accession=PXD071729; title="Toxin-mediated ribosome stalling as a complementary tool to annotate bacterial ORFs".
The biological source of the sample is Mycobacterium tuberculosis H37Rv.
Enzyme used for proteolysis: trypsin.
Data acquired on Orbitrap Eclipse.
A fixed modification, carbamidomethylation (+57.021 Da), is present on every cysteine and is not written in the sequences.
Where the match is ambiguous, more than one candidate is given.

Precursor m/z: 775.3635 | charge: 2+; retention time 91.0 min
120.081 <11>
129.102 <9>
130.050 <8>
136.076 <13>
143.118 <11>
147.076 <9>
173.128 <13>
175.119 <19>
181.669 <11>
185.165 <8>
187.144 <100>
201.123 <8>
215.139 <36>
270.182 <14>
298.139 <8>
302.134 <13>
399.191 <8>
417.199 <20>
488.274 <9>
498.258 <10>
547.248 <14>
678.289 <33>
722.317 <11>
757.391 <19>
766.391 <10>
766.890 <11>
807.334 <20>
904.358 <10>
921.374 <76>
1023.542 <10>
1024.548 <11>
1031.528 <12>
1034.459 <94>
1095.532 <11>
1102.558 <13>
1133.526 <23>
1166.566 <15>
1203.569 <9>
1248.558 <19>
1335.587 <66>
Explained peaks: y1 at 147.076 | y4 at 547.248 | y5 at 678.289 | y6 at 807.334 | y7 at 921.374 | y8 at 1034.459 | y9 at 1133.526 | y10 at 1248.558 | y11 at 1335.587 | b2 at 215.139 | b4 at 417.199 | y1-NH3 at 130.050 | b4-H2O at 399.191 | b5-H2O at 498.258 | a2 at 187.144 | int LS-CO at 173.128 | int LS at 201.123 | int SDV at 302.134
Shortlist:
* TLSDVLNEMRDEQ 99%
Mods: none
Monoisotopic mass: 1548.7090 Da
Precursor mass error: +2.2 ppm
Intensity explained: 69%
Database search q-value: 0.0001
Protein: Antitoxin VapB47 (vapB47, P9WF23)
Protein positions: 87-99
Protein's organism: Mycobacterium tuberculosis
Precursor neutral mass: 1548.712 Da
Residues whose order the peaks leave open: T1-L2, R10-E12